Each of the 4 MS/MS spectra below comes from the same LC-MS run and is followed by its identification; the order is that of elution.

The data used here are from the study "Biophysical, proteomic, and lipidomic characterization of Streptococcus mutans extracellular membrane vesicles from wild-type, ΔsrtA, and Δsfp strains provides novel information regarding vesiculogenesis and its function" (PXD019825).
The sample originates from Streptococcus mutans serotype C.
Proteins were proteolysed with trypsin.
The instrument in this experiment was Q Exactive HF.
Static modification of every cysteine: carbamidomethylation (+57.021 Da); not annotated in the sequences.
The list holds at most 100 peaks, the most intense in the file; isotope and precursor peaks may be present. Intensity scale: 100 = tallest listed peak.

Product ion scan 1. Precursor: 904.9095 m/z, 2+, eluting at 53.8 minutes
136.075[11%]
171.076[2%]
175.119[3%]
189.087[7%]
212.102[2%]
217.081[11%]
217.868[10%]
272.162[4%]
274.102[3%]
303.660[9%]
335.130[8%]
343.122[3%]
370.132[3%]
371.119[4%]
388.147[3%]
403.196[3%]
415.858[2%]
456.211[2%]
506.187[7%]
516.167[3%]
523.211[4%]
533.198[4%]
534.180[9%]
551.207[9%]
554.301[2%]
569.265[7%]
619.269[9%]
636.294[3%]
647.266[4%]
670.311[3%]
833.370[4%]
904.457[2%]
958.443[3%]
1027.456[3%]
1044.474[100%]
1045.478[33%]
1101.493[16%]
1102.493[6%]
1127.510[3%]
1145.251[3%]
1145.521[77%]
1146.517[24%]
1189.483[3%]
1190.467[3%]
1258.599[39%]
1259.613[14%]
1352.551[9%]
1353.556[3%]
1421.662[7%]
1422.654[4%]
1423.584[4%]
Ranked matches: {"SEGNYITPNYTSYSGR": 0.99}
Error: +1.7 ppm | Backbone bonds with an ion: 10 of 15 | Organism: Streptococcus mutans
Assignments: 1044.474 y9; 1145.521 y10; 1258.599 y11; 1045.478 y9 isotope; 1146.517 y10 isotope; 1259.613 y11 isotope; 136.075 Y immonium; 217.081 b2; 551.207 b5; 534.180 b5-NH3; 189.087 a2; 1421.662 y12; 569.265 y5; 523.211 a5; 647.266 b6-NH3; 1422.654 y12 isotope; 833.370 y7; 533.198 b5-H2O; 371.119 b4-NH3; 670.311 y6; 388.147 b4; 1127.510 y10-H2O; 1027.456 y9-NH3; 175.119 y1; 370.132 b4-H2O; 274.102 b3; 212.102 internal PN

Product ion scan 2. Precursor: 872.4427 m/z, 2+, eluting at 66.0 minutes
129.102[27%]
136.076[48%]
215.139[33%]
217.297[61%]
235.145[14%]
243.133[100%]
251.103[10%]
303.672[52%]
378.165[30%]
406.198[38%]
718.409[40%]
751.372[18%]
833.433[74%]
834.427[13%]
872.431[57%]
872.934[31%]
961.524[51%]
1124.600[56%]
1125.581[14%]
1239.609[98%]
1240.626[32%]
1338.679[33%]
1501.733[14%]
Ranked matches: {"IEYVDYKDTELLSR": 0.99}
Error: -1.1 ppm | Backbone bonds with an ion: 7 of 13 | Organism: Streptococcus mutans
Assignments: 243.133 b2; 1239.609 y10; 833.433 y7; 1124.600 y9; 961.524 y8; 136.076 Y immonium; 718.409 y6; 406.198 b3; 215.139 a2; 1338.679 y11; 378.165 internal YVD; 751.372 y12++; 1501.733 y12

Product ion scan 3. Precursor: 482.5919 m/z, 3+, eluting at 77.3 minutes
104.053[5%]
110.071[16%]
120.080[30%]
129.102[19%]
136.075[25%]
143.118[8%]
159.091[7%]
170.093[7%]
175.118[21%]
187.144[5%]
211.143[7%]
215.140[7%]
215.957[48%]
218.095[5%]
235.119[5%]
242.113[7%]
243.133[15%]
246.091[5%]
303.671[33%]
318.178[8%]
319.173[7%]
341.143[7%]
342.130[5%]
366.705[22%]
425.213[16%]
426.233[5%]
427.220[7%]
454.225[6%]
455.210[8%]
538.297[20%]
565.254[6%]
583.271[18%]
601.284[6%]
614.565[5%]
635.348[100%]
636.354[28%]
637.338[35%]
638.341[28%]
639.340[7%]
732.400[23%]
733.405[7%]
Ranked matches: {"QETIELPPLYSR": 0.99}
Error: -1.6 ppm | Backbone bonds with an ion: 6 of 11 | Organism: Streptococcus mutans
Assignments: 635.348 y5; 636.354 y5 isotope; 136.075 Y immonium; 732.400 y6; 366.705 y6++; 175.118 y1; 538.297 y4; 583.271 b5-H2O; 425.213 y3; 243.133 internal IE; 318.178 y5++; 455.210 b4-NH3; 341.143 b3-H2O; 215.140 internal TI; 733.405 y6 isotope; 211.143 internal LP; 601.284 b5; 454.225 b4-H2O; 187.144 internal TI-CO; 342.130 b3-NH3

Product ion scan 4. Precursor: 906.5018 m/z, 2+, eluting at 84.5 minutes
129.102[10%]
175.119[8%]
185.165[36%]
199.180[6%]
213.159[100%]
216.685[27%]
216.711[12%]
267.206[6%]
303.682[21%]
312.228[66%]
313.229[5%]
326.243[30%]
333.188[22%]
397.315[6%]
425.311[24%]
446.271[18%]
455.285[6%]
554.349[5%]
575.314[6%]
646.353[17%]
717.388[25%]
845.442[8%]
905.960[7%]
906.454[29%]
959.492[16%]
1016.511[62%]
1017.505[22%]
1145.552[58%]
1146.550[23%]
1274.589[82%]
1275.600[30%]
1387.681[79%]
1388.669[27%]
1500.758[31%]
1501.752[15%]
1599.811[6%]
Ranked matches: {"VLVILEEGNQAAELSAR": 0.90}
Error: +5.6 ppm | Backbone bonds with an ion: 14 of 16 | Organism: Streptococcus mutans
Assignments: 213.159 b2; 1274.589 y12; 1387.681 y13; 312.228 b3; 1016.511 y10; 1145.552 y11; 185.165 a2; 1500.758 y14; 1275.600 y12 isotope; 326.243 internal LVI; 717.388 y7; 425.311 b4; 1146.550 y11 isotope; 333.188 y3; 446.271 y4; 646.353 y6; 959.492 y9; 1501.752 y14 isotope; 845.442 y8; 175.119 y1; 397.315 a4; 455.285 internal VILE; 575.314 y5; 313.229 b3 isotope